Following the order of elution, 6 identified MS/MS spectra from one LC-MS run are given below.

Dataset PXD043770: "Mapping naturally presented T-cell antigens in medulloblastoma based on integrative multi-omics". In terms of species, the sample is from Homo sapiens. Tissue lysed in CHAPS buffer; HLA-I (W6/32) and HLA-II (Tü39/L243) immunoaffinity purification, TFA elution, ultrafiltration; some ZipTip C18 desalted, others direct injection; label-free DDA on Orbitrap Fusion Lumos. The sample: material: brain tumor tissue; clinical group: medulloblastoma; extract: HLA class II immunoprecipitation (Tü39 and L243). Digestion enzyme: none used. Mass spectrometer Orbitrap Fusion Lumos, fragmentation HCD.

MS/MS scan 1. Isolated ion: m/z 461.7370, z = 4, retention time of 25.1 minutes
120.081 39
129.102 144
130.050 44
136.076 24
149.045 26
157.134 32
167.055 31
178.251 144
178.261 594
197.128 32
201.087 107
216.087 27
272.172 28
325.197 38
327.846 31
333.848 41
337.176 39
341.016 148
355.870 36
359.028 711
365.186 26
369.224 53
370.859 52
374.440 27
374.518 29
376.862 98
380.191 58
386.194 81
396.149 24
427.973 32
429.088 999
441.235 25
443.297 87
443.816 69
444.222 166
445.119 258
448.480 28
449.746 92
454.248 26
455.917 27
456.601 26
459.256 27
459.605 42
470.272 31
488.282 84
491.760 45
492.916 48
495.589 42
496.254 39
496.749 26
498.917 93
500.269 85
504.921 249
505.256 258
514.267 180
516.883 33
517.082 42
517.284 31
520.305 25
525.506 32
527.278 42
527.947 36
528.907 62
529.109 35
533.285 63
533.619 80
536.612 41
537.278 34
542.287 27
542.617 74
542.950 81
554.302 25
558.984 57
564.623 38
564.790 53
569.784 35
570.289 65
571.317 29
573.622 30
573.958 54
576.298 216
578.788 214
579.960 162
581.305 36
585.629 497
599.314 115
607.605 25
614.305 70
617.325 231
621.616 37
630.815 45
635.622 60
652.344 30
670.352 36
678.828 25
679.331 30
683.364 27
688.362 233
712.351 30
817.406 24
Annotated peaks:
488.282: y(4)
617.325: y(5)
688.362: y(6)
817.406: y(7)
449.746: b(7) 2+
514.267: b(8) 2+
578.788: b(9) 2+
386.194: b(9) 3+
614.305: b(10) 2+
678.828: b(11) 2+
504.921: b(12) 3+
542.617: b(13) 3+
585.629: b(14) 3+
201.087: y(2)-H2O
470.272: y(4)-H2O
599.314: y(5)-H2O
670.352: y(6)-H2O
441.235: b(7)-NH3 2+
505.256: b(8)-H2O 2+
569.784: b(9)-H2O 2+
542.950: b(13) 3+ M+1
679.331: b(11) 2+ M+1
Peptide: EERKRAQEEAERLEA (prob. 0.98)

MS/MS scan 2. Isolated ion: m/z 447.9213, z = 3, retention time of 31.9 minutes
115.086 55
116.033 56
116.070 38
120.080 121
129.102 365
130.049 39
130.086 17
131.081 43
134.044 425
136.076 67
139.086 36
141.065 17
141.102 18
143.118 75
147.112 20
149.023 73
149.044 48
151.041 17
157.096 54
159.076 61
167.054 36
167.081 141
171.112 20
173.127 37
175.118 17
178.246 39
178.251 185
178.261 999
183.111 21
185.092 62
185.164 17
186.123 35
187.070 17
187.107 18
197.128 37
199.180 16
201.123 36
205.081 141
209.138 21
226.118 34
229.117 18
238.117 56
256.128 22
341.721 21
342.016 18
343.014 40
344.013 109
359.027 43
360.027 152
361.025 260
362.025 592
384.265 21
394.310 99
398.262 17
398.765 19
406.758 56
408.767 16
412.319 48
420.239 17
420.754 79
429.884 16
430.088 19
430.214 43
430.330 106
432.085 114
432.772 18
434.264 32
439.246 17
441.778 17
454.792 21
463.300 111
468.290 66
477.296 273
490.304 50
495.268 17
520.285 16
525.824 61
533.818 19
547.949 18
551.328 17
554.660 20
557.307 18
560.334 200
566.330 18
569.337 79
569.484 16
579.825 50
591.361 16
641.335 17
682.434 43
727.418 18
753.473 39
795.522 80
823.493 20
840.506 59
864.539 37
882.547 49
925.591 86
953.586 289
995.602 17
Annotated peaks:
134.044: y(1)
205.081: y(2)
682.434: b(7)
341.721: b(7) 2+
795.522: b(8)
398.262: b(8) 2+
882.547: b(9)
441.778: b(9) 2+
953.586: b(10)
477.296: b(10) 2+
525.824: b(11) 2+
569.337: b(12) 2+
116.033: y(1)-H2O
187.070: y(2)-H2O
864.539: b(9)-H2O
432.772: b(9)-H2O 2+
468.290: b(10)-H2O 2+
560.334: b(12)-H2O 2+
925.591: a(10)
238.117: int. SAP-H2O
256.128: int. SAP
Peptide: GGAKRVIISAPSAD (prob. 0.99)

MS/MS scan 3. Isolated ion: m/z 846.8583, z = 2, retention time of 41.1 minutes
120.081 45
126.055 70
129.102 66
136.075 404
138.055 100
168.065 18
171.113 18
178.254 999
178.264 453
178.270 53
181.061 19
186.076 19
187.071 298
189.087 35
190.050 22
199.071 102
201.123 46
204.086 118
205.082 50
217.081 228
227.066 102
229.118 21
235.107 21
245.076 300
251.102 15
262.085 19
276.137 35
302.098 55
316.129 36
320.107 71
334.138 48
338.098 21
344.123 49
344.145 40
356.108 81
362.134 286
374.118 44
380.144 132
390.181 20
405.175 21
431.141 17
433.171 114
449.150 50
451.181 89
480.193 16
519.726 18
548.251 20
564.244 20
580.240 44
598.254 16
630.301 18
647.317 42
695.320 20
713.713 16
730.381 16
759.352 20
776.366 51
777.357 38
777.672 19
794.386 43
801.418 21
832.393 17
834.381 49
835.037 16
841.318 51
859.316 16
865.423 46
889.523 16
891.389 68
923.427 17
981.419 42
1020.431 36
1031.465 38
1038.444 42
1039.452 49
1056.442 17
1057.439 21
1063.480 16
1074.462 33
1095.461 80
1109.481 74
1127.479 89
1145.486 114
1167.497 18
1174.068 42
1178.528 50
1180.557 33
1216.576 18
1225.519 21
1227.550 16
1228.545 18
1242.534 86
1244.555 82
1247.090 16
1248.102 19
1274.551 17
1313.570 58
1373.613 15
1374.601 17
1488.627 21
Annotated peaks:
205.082: y(2)
320.107: y(3)
449.150: y(4)
834.381: y(8)
981.419: y(9)
1095.461: y(10)
1242.534: y(11)
1313.570: y(12)
217.081: b(2)
380.144: b(3)
451.181: b(4)
598.254: b(5)
859.316: b(7)
1074.462: b(9)
1145.486: b(10)
1244.555: b(11)
1373.613: b(12)
1488.627: b(13)
187.071: y(2)-H2O
302.098: y(3)-H2O
431.141: y(4)-H2O
1031.465: y(10)-CH4SO
1178.528: y(11)-CH4SO
1225.519: y(11)-NH3
199.071: b(2)-H2O
362.134: b(3)-H2O
433.171: b(4)-H2O
580.240: b(5)-H2O
841.318: b(7)-H2O
923.427: b(8)-CH4SO
1056.442: b(9)-H2O
1057.439: b(9)-NH3
1127.479: b(10)-H2O
564.244: b(10)-H2O 2+
1180.557: b(11)-CH4SO
1227.550: b(11)-NH3
189.087: a(2)
171.113: int. AV
201.123: int. VE-CO
227.066: int. ED-H2O
229.118: int. VE
235.107: int. YA
245.076: int. ED
251.102: int. SY
262.085: int. NM[+15.9949]
276.137: int. M[+15.9949]K
344.145: int. VED
356.108: int. EDE-H2O
374.118: int. EDE
390.181: int. NM[+15.9949]K
480.193: int. AFNM[+15.9949]
120.081: immonium F
136.075: immonium Y
1228.545: b(11)-NH3 M+1
Peptide: ESYAFNM[+15.9949]KSAVEDEG (prob. 0.99)

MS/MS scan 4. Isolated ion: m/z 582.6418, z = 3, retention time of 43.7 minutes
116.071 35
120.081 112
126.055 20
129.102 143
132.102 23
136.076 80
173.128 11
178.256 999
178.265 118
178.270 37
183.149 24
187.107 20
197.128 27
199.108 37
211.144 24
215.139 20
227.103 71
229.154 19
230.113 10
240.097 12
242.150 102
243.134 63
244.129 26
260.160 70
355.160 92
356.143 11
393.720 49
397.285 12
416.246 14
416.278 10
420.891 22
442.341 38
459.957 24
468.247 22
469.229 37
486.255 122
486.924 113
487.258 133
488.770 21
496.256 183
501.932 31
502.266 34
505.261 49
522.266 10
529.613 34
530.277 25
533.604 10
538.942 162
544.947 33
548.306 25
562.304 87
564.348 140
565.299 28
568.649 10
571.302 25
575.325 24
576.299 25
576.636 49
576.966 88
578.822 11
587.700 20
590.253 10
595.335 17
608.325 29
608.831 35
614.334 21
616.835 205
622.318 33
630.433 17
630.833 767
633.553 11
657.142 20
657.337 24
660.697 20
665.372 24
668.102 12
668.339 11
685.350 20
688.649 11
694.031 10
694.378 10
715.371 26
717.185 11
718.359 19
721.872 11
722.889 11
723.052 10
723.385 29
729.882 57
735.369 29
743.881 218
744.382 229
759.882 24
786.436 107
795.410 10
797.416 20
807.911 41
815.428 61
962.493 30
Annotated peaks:
132.102: y(1)
260.160: y(2)
486.255: y(4)
795.410: y(13) 2+
488.770: b(8) 2+
562.304: b(9) 2+
630.833: b(10) 2+
743.881: b(12) 2+
807.911: b(13) 2+
242.150: y(2)-H2O
243.134: y(2)-NH3
468.247: y(4)-H2O
469.229: y(4)-NH3
657.337: y(10)-NH3 2+
718.359: b(6)-NH3
622.318: b(10)-NH3 2+
735.369: b(12)-NH3 2+
576.636: precursor-H2O 3+
576.966: precursor-NH3 3+
355.160: int. PEQ
120.081: immonium F
136.076: immonium Y
744.382: b(12) 2+ M+1
Peptide: RTGTYRQLFHPEQL (prob. 0.90)
Another precursor seems to contribute: SASTKGPSVFPLAPSSKS/3 at m/z 583.31, with y(5) 505.261, y(6) 576.299, y(8) 786.436, b(9) 815.428, b(10) 962.493

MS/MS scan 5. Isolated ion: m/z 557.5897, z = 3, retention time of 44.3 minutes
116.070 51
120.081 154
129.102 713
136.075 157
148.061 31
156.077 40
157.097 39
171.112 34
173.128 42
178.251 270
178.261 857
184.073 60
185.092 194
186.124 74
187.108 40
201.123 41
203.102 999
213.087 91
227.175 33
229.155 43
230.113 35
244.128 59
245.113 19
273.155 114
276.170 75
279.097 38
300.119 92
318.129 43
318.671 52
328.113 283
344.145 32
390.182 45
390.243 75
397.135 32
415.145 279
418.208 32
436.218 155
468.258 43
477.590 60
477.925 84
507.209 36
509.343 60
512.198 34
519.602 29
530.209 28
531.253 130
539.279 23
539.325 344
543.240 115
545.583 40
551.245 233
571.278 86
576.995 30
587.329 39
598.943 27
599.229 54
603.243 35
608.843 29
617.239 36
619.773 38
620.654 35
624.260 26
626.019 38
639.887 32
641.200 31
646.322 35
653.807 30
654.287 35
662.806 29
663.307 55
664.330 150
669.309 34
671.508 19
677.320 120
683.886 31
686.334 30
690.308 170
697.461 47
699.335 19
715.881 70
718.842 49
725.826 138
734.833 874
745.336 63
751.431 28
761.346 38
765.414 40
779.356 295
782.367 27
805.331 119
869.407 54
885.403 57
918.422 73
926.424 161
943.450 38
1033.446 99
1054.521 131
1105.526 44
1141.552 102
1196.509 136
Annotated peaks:
203.102: y(2)
318.129: y(3)
530.209: y(5)
617.239: y(6)
745.336: y(7)
273.155: b(3)
436.218: b(4)
551.245: b(5)
664.330: b(6)
779.356: b(7)
390.182: b(7) 2+
926.424: b(8)
1054.521: b(9)
1141.552: b(10)
571.278: b(10) 2+
677.320: b(12) 2+
734.833: b(13) 2+
185.092: y(2)-H2O
300.119: y(3)-H2O
415.145: y(4)-H2O
512.198: y(5)-H2O
599.229: y(6)-H2O
418.208: b(4)-H2O
646.322: b(6)-H2O
761.346: b(7)-H2O
725.826: b(13)-H2O 2+
186.124: int. GK
213.087: int. PD
276.170: int. FK
279.097: int. YD
328.113: int. PDD
344.145: int. DLD
507.209: int. YDLD
120.081: immonium F
136.075: immonium Y
Peptide: SGKYDLDFKSPDDPS (prob. 0.99)

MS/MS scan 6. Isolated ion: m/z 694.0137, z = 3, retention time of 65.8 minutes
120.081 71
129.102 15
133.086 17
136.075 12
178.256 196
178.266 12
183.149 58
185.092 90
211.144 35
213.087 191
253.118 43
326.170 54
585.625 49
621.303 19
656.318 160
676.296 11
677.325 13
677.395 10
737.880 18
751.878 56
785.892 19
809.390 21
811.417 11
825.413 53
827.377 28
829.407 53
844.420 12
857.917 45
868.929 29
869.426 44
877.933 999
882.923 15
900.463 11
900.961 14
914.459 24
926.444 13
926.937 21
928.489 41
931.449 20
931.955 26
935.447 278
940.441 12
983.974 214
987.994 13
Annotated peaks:
253.118: y(2)
928.489: y(8)
785.892: y(13) 2+
829.407: y(14) 2+
877.933: y(15) 2+
585.625: y(15) 3+
935.447: y(16) 2+
983.974: y(17) 2+
656.318: y(17) 3+
211.144: b(2)
326.170: b(3)
914.459: b(16) 2+
987.994: b(17) 2+
868.929: y(15)-H2O 2+
869.426: y(15)-NH3 2+
926.444: y(16)-H2O 2+
926.937: y(16)-NH3 2+
677.325: b(7)-H2O
183.149: a(2)
185.092: int. PS
213.087: int. PD
120.081: immonium F
136.075: immonium Y
Peptide: LPDPSGQWRDTRVYGVFS (prob. 0.90)